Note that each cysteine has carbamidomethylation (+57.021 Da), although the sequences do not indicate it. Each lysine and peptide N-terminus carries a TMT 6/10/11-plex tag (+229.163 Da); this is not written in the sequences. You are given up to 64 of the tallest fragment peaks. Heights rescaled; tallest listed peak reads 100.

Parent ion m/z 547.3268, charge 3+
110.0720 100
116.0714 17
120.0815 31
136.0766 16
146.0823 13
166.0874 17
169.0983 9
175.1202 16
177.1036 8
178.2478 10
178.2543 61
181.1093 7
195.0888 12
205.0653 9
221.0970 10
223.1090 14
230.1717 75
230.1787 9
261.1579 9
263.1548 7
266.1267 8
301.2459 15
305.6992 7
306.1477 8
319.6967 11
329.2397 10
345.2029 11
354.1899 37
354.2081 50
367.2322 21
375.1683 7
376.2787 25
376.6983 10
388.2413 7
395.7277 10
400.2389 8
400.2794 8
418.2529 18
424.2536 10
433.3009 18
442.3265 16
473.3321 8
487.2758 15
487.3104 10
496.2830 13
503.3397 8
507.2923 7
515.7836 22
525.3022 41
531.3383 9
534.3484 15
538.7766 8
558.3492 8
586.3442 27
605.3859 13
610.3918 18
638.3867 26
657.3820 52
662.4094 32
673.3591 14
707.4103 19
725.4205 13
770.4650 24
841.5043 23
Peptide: EGAVAIAHGATGK
Probability correct: 0.99
Also possible: none in contention
Molecular formula: C66[13C]8H124N18[15N]2O21 | Monoisotopic mass: 1638.9459 Da | Precursor mass error: +7.7 ppm | Bond coverage: 10 of 12 | Protein match: Argininosuccinate synthase (argG, B8FWX2)
Interpreted peaks: [(110.07, "imm. H"), (230.17, "whole tag"), (266.13, "int AHG"), (376.28, "y1"), (388.24, "a2"), (400.24, "y6(2+)"), (433.30, "y2"), (487.28, "b3"), (534.35, "y3"), (558.35, "a4"), (586.34, "b4"), (605.39, "y4"), (657.38, "b5"), (662.41, "y5"), (770.47, "b6"), (841.50, "b7")]

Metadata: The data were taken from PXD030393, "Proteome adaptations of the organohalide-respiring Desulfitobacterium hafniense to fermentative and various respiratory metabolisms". This one is from Desulfitobacterium hafniense DCB-2. Recorded for this sample: strain: DCB-2; material: cells; extract: OFF-Gel peptide fraction; fraction: 09. The peptides result from digestion with trypsin. The measurements used Orbitrap Fusion Lumos as the mass spectrometer and HCD for fragmentation.